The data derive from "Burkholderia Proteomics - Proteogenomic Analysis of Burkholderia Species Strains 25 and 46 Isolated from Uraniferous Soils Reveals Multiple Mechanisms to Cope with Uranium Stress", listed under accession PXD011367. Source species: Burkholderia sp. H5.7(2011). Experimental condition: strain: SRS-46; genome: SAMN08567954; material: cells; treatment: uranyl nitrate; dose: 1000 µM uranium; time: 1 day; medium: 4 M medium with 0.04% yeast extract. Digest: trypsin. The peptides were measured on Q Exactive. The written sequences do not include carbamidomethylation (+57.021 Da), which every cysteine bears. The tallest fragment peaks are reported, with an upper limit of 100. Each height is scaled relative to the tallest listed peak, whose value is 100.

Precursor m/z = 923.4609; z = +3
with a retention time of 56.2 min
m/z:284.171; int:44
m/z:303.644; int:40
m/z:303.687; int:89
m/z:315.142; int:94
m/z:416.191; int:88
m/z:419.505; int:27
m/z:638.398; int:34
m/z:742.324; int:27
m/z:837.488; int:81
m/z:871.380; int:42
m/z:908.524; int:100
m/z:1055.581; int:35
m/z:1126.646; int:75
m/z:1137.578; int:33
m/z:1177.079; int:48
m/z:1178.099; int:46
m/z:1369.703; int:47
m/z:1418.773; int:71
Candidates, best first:
#1 AGWTPGDLDLMEINEAFAAQALAVHK (0.90)
Calculated monoisotopic mass: 2767.3640 Da; Precursor error: -1.1 ppm; Backbone bonds with an ion: 9 of 25; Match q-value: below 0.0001; Precursor neutral mass: 2767.361 Da
Interpreted peaks:
y2: 284.171
y6: 638.398
y8: 837.488
y9: 908.524
y10: 1055.581
y11: 1126.646
y13: 1369.703
y22++: 1177.079
b3: 315.142
b4: 416.191